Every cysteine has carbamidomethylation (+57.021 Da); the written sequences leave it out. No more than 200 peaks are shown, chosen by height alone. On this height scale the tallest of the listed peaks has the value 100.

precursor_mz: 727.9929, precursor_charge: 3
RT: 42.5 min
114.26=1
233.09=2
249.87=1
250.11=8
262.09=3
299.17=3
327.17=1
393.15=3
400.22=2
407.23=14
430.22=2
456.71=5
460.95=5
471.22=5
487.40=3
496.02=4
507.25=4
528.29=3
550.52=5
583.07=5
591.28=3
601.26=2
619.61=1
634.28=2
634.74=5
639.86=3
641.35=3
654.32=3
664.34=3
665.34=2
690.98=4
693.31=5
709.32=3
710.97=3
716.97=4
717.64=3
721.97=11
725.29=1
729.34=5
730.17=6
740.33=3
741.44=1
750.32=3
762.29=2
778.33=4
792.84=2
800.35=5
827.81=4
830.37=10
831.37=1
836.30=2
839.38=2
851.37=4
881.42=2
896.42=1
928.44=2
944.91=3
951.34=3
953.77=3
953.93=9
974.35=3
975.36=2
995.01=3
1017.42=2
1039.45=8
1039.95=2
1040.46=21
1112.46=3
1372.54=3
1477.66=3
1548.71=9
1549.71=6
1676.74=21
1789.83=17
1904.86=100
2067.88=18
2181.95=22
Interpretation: NYDIQAVHMDDYFYPYK (0.99)
Modified residues: none
Chemical formula: C102H136N22O30S
Theoretical neutral mass: 2180.9513 Da
Error: +2.5 ppm
Explained intensity: 47%
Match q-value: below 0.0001
Protein: Uncharacterized lipoprotein YddW, UPF0748 family (SAMN05444388_102369, A0A1M5J3A6)
Position in protein: 181-197
Measured neutral mass: 2180.957 Da
Peak annotations:
407.23 y3
1477.66 y11
1548.71 y12
1676.74 y13
1789.83 y14
1904.86 y15
2067.88 y16
634.28 b5
471.22 b8++
830.37 y13-NH3++
721.97 prec-H2O+++
1549.71 y12 13C

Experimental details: Source organism: Flavobacterium johnsoniae. The peptides result from digestion with trypsin. The instrument in this experiment was timsTOF Pro.